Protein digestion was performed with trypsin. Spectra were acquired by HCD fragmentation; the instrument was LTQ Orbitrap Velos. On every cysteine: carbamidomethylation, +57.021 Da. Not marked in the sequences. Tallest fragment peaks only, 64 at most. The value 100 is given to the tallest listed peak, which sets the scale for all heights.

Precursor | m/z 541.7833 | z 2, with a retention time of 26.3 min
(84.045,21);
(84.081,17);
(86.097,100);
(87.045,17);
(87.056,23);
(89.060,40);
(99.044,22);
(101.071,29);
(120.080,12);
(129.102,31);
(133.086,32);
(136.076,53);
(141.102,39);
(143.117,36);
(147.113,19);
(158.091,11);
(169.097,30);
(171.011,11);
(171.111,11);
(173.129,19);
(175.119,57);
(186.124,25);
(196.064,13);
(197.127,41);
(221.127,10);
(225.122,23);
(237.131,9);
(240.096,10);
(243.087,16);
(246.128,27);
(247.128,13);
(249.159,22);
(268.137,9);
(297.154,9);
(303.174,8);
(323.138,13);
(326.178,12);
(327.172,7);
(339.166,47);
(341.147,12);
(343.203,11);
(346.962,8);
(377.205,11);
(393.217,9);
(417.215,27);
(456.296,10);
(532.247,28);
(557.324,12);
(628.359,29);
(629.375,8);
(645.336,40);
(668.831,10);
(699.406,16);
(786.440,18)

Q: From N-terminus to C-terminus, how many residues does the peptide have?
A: Residues: 9.

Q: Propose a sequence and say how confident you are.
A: [-17.0265]-QLNVIDNQR
Match confidence: 0.99

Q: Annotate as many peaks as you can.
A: y1 (175.119); y2 (303.174); y3 (417.215); y4 (532.247); y5 (645.336); b2 (225.122); b3 (339.166); y1-NH3 (158.091); a1 (84.045); a2 (197.127); imm(L/I) (86.097); imm(N) (87.056); imm(Q) (101.071)

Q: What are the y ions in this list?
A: y1, y2, y3, y4 and y5.

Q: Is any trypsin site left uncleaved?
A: There are none.